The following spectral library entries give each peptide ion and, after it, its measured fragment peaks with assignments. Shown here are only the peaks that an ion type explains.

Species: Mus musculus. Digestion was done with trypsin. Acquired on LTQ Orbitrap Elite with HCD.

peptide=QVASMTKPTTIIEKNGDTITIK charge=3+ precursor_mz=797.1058
Peak: 129.10, Intensity: 0.92 (y(1)-18)
Peak: 130.09, Intensity: 0.17 (y(1)-17)
Peak: 147.11, Intensity: 0.36 (y(1))
Peak: 200.14, Intensity: 1.00 (a(2))
Peak: 210.12, Intensity: 0.20 (b(2)-18)
Peak: 228.13, Intensity: 0.31 (b(2))
Peak: 230.15, Intensity: 0.30 (int. TK)
Peak: 260.20, Intensity: 0.22 (y(2))
Peak: 281.16, Intensity: 0.12 (b(3)-18)
Peak: 282.14, Intensity: 0.24 (b(3)-17)
Peak: 299.17, Intensity: 0.21 (b(3))
Peak: 361.25, Intensity: 0.30 (y(3))
Peak: 369.18, Intensity: 0.18 (b(4)-17)
Peak: 391.17, Intensity: 0.17 (int. ASMT)
Peak: 551.30, Intensity: 0.12 (y(10)-17(2+))
Peak: 575.38, Intensity: 0.23 (y(5))
Peak: 728.38, Intensity: 0.11 (b(7)-18)
Peak: 747.42, Intensity: 0.18 (y(7))
Peak: 791.10, Intensity: 0.13 (precursor-18(3+))
Peak: 791.43, Intensity: 0.29 (precursor-17(3+))
Peak: 822.46, Intensity: 0.20 (y(15)(2+))
Peak: 861.47, Intensity: 0.44 (y(8))
Peak: 989.56, Intensity: 0.26 (y(9))
Peak: 1081.59, Intensity: 0.23 (y(20)(2+))
Peak: 1118.60, Intensity: 0.29 (y(10))
Peak: 1231.68, Intensity: 0.24 (y(11))
Peak: 1643.91, Intensity: 0.35 (y(15))
Confidence: high, 99%

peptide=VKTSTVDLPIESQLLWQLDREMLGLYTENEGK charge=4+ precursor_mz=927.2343
Peak: 129.10, Intensity: 0.52 (y(1)-18)
Peak: 136.08, Intensity: 0.41 (Imm-Y)
Peak: 159.09, Intensity: 0.18 (Imm-W)
Peak: 204.13, Intensity: 0.18 (y(2))
Peak: 333.17, Intensity: 0.17 (y(3))
Peak: 447.22, Intensity: 0.32 (y(4))
Peak: 576.26, Intensity: 0.28 (y(5))
Peak: 677.31, Intensity: 0.68 (y(6))
Peak: 699.88, Intensity: 0.17 (b(13)(2+))
Peak: 700.38, Intensity: 0.19 (b(13)(2+) 13C)
Peak: 731.39, Intensity: 0.17 (b(7))
Peak: 756.42, Intensity: 0.22 (b(14)(2+))
Peak: 827.89, Intensity: 0.17 (y(14)(2+))
Peak: 828.39, Intensity: 0.26 (y(14)(2+) 13C)
Peak: 840.37, Intensity: 0.91 (y(7))
Peak: 844.47, Intensity: 0.52 (b(8))
Peak: 884.43, Intensity: 0.21 (y(15)(2+))
Peak: 948.47, Intensity: 0.40 (y(16)(2+))
Peak: 953.46, Intensity: 0.22 (y(8))
Peak: 1010.48, Intensity: 1.00 (y(9))
Peak: 1041.50, Intensity: 0.77 (y(17)(2+))
Peak: 1098.05, Intensity: 0.37 (y(18)(2+))
Peak: 1098.55, Intensity: 0.66 (y(18)(2+) 13C)
Peak: 1123.57, Intensity: 0.33 (y(10))
Peak: 1153.62, Intensity: 0.36 (b(20)-17(2+))
Peak: 1154.59, Intensity: 0.26 (y(19)(2+))
Peak: 1183.63, Intensity: 0.16 (b(11))
Peak: 1226.65, Intensity: 0.46 (b(21)(2+))
Peak: 1227.15, Intensity: 0.76 (b(21)(2+) 13C)
Peak: 1292.17, Intensity: 0.38 (b(22)(2+))
Peak: 1326.64, Intensity: 0.19 (y(22)(2+))
Peak: 1377.22, Intensity: 0.25 (b(24)(2+))
Confidence: high, 99%